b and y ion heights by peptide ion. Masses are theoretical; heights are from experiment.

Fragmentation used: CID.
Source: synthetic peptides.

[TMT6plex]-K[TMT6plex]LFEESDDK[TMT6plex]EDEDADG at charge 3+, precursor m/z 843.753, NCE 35
(350.760 7) = b2++
(424.294 11) = b3++
(488.815 25) = b4++
(553.337 29) = b5++
(554.254 4) = y8++
(587.428 11) = b1
(596.853 11) = b6++
(611.767 32) = y9++
(654.366 93) = b7++
(669.281 14) = y10++
(700.512 11) = b2
(711.879 100) = b8++
(712.797 11) = y11++
(750.242 36) = y7
(777.318 4) = y12++
(890.508 7) = b9++
(915.374 4) = y14++
(955.030 7) = b10++
(976.623 4) = b4
(1012.543 14) = b11++
(1077.064 7) = b12++
(1105.666 4) = b5
(1107.500 25) = y8
(1134.578 11) = b13++
(1170.097 7) = b14++
(1222.527 14) = y9
(1422.752 4) = b8
(1424.586 7) = y11

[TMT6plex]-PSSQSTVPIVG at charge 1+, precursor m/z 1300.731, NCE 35
(414.255 2) = b2
(484.313 1) = y5
(501.287 5) = b3
(629.346 11) = b4
(672.393 2) = y7
(716.378 17) = b5
(800.451 43) = y8
(817.425 67) = b6
(887.483 2) = y9
(916.494 100) = b7
(1013.547 3) = b8
(1126.631 12) = b9
(1225.699 6) = b10

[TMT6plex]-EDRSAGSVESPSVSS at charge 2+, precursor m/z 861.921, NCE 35
(359.213 3) = b1
(466.735 3) = b7++
(474.240 13) = b2
(476.235 22) = y5
(516.270 6) = b8++
(563.267 8) = y6
(580.791 24) = b9++
(624.307 12) = b10++
(625.305 2) = y13++
(630.341 4) = b3
(672.833 5) = b11++
(692.310 2) = y7
(716.349 68) = b12++
(717.373 6) = b4
(765.883 100) = b13++
(788.410 6) = b5
(791.378 12) = y8
(809.400 45) = b14++
(845.431 6) = b6
(932.464 7) = b7
(1031.532 9) = b8
(1160.574 28) = b9
(1247.607 23) = b10
(1249.602 14) = y13
(1364.629 3) = y14
(1431.691 1) = b12

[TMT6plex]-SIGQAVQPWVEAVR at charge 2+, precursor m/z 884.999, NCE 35
(317.202 19) = b1
(345.224 15) = y3
(428.737 1) = y7++
(430.286 15) = b2
(474.267 12) = y4
(487.308 15) = b3
(542.301 14) = y9++
(573.336 6) = y5
(577.819 3) = y10++
(615.366 41) = b4
(641.849 2) = y11++
(686.403 55) = b5
(759.415 6) = y6
(785.472 57) = b6
(856.468 97) = y7
(913.530 100) = b7
(984.526 42) = y8
(1010.583 2) = b8
(1083.595 36) = y9
(1154.632 40) = y10
(1196.662 9) = b9
(1282.690 9) = y11
(1295.731 14) = b10
(1339.712 44) = y12
(1424.774 9) = b11
(1452.796 18) = y13
(1495.811 5) = b12
(1594.879 10) = b13

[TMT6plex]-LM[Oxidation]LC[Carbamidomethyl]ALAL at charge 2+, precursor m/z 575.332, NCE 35
(203.139 33) = y2
(547.291 22) = y5
(834.442 56) = b5
(947.526 100) = b6

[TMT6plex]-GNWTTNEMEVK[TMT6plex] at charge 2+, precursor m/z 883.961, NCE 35
(287.192 5) = b1
(376.276 82) = y1
(401.235 30) = b2
(432.739 1) = y5++
(475.344 96) = y2
(587.314 41) = b3
(604.387 35) = y3
(688.362 39) = b4
(735.427 81) = y4
(789.409 18) = b5
(864.470 27) = y5
(903.452 29) = b6
(978.513 49) = y6
(1032.495 74) = b7
(1079.560 58) = y7
(1163.535 43) = b8
(1180.608 69) = y8
(1292.578 100) = b9
(1366.687 27) = y9
(1391.646 67) = b10
(1480.730 8) = y10

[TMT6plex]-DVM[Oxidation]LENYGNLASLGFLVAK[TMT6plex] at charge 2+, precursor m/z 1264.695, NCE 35
(376.276 18) = y1
(444.266 18) = b2
(447.313 49) = y2
(546.381 33) = y3
(591.301 12) = b3
(659.465 30) = y4
(704.385 12) = b4
(791.464 3) = y13++
(806.534 21) = y5
(833.428 29) = b5
(848.485 1) = y14++
(863.555 100) = y6
(913.006 3) = y15++
(947.471 26) = b6
(969.549 1) = y16++
(976.639 42) = y7
(1043.066 5) = y17++
(1063.671 90) = y8
(1092.600 10) = y18++
(1110.534 38) = b7
(1134.708 67) = y9
(1167.555 11) = b8
(1247.792 33) = y10
(1281.598 16) = b9
(1361.835 19) = y11
(1394.682 36) = b10
(1418.857 70) = y12
(1465.719 36) = b11
(1552.751 14) = b12
(1581.920 30) = y13
(1665.836 14) = b13
(1695.963 40) = y14
(1722.857 8) = b14
(1825.006 19) = y15
(1869.925 10) = b15
(1938.090 11) = y16
(1983.010 12) = b16

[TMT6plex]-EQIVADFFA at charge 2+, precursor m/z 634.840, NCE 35
(237.123 26) = y2
(384.192 9) = y3
(499.219 13) = y4
(570.256 22) = y5
(600.355 26) = b3
(669.324 9) = y6
(699.424 39) = b4
(770.461 26) = b5
(885.488 61) = b6
(1032.556 100) = b7

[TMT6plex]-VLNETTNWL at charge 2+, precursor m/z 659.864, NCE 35
(318.181 23) = y2
(432.224 15) = y3
(442.323 8) = b2
(634.320 8) = y5
(685.408 15) = b4
(786.456 23) = b5
(887.504 31) = b6
(1001.547 100) = b7

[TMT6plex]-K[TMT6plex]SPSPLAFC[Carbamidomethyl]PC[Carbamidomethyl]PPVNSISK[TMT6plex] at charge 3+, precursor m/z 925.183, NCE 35
(294.218 2) = b1++
(376.276 7) = y1
(429.776 4) = b4++
(463.308 14) = y2
(478.302 1) = b5++
(487.298 3) = y7++
(534.845 15) = b6++
(535.824 100) = y8++
(570.363 37) = b7++
(576.392 5) = y3
(587.428 3) = b1
(615.839 5) = y9++
(643.897 45) = b8++
(663.424 9) = y4
(664.366 49) = y10++
(674.460 4) = b2
(723.913 92) = b9++
(744.381 19) = y11++
(772.439 3) = b10++
(777.467 17) = y5
(817.915 6) = y12++
(852.454 95) = b11++
(853.434 13) = y13++
(858.545 5) = b4
(876.535 4) = y6
(900.981 6) = b12++
(909.976 2) = y14++
(949.507 1) = b13++
(955.598 1) = b5
(958.502 4) = y15++
(973.588 16) = y7
(999.041 15) = b14++
(1050.545 1) = y17++
(1056.063 8) = b15++
(1068.682 5) = b6
(1070.641 62) = y8
(1094.061 2) = y18++
(1099.579 5) = b16++
(1139.719 11) = b7
(1156.121 8) = b17++
(1199.637 6) = b18++
(1230.671 6) = y9
(1286.787 18) = b8
(1327.724 59) = y10
(1446.818 27) = b9
(1487.755 6) = y11
(1634.823 3) = y12
(1703.901 14) = b11
(1705.860 2) = y13